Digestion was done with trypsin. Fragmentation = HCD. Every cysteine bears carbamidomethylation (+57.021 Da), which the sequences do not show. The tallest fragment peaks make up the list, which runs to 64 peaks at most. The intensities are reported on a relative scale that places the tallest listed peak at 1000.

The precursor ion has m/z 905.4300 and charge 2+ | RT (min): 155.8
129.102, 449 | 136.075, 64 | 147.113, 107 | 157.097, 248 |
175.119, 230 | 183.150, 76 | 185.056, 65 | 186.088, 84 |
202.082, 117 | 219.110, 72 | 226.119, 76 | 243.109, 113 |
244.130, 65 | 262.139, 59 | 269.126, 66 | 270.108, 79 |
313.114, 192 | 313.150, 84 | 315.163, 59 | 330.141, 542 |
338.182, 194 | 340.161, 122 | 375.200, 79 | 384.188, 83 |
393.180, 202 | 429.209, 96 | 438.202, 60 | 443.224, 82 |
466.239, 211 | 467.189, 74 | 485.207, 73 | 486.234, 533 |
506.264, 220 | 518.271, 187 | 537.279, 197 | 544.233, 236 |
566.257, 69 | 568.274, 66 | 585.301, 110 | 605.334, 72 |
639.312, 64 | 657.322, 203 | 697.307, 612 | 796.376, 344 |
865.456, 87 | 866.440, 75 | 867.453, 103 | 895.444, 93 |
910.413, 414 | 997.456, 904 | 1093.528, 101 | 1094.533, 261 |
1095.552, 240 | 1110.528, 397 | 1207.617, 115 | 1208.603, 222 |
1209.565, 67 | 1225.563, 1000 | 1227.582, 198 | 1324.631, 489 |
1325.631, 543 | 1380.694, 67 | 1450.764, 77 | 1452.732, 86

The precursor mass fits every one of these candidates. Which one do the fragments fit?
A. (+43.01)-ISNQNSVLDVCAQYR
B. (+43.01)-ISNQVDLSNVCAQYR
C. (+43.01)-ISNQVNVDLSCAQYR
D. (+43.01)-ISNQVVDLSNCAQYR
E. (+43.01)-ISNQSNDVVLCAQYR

Select B ((+43.01)-ISNQVDLSNVCAQYR).

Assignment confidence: almost certain, 99%
Matched peaks:
129.10 → a1
136.08 → Imm-Y
157.10 → b1
175.12 → y1
202.08 → internal SN
226.12 → b2-H2O
243.11 → internal NQ
244.13 → b2
330.14 → internal SNQ
338.18 → y2
340.16 → b3-H2O
429.21 → internal SNQV
466.24 → y3
486.23 → b4
537.28 → y4
568.27 → b5-NH3
585.30 → b5
697.31 → y5
796.38 → y6
910.41 → y7
997.46 → y8
1095.55 → b10-H2O
1110.53 → y9
1225.56 → y10
1324.63 → y11
1325.63 → y11 iso1
Likely interfering peptide: QGTAGSVINNPYVIMDK (2+, m/z 903.96): y1 147.11, b2 186.09, y2 262.14, y3 393.18, y4 506.26, y5 605.33, y9 1093.53